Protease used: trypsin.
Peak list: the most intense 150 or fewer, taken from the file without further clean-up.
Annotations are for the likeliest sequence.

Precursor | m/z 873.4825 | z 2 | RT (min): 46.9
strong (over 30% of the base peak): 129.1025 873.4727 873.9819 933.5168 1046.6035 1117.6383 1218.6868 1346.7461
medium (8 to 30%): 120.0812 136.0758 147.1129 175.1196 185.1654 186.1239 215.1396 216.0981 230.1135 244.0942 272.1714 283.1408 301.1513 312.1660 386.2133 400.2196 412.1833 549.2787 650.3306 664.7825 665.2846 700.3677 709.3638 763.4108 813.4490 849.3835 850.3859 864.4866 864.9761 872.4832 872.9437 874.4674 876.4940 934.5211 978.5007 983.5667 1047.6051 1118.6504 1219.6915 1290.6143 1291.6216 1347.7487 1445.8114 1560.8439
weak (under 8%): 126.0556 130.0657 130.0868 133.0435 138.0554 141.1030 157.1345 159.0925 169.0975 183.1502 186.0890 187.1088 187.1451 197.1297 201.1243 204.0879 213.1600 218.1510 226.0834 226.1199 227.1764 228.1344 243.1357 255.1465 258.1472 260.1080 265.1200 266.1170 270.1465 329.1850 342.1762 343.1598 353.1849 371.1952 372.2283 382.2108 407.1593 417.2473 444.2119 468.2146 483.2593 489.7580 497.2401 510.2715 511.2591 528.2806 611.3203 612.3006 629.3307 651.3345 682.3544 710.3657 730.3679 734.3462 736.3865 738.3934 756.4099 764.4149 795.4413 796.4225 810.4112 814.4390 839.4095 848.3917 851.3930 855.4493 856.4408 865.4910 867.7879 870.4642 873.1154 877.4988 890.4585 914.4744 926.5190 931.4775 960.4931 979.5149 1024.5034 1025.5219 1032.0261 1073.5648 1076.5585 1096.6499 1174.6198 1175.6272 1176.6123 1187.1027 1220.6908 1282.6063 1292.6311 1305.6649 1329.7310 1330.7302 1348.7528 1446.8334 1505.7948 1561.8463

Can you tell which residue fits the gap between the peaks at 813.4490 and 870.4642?
Delta = 57.0152; match: glycine (G) (residue mass 57.0215).

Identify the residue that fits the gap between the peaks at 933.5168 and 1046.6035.
The gap comes to 113.0867. The residue that fits is leucine or isoleucine (L/I), residue mass 113.0841.

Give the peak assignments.
175.12 y1+, 272.17 y2+, 386.21 y3+, 549.28 y4+, 650.33 y5+, 763.41 y6+, 876.49 y7+, 933.52 y8+, 1046.60 y9+, 1117.64 y10+, 1218.69 y11+, 1346.75 y12+, 1445.81 y13+, 1560.84 y14+, 186.12 b2+, 301.15 b3+, 400.22 b4+, 528.28 b5+, 629.33 b6+, 700.37 b7+, 813.45 b8+, 870.46 b9+, 1096.65 b11+, 255.15 y2-NH3+, 1329.73 y12-NH3+, 169.10 b2-NH3+, 283.14 b3-H2O+, 382.21 b4-H2O+, 510.27 b5-H2O+, 611.32 b6-H2O+, 612.30 b6-NH3+, 682.35 b7-H2O+, 795.44 b8-H2O+, 796.42 b8-NH3+, 864.49 parent-H2O++, 864.98 parent-NH3++, 187.15 LT-CO internal, 197.13 LT-H2O internal, 215.14 LT internal, 227.18 IL internal, 228.13 VQ internal, 230.11 QT internal, 265.12 TY internal, 329.19 VQT internal, 343.16 DVQ internal, 444.21 DVQT internal, 136.08 Y immonium, 651.33 y5+ 13C, 764.41 y6+ 13C, 877.50 y7+ 13C, 934.52 y8+ 13C, 1047.61 y9+ 13C, 1118.65 y10+ 13C, 1219.69 y11+ 13C, 1220.69 y11+ 13C2, 1330.73 y12-NH3+ 13C, 1347.75 y12+ 13C, 1348.75 y12+ 13C2, 1561.85 y14+ 13C

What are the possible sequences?
GKDVQTALGILTYNPR (0.99)

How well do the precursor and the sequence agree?
The theoretical value, m/z 873.4809, yields a relative error of +1.9 ppm.

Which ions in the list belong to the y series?
y1, y2, y3, y4, y5, y6, y7, y8, y9, y10, y11, y12, y13 and y14.

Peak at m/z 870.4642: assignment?
Peak m/z 870.4642 -> b9+: the first 9 residues (GKDVQTALG), charge 1+.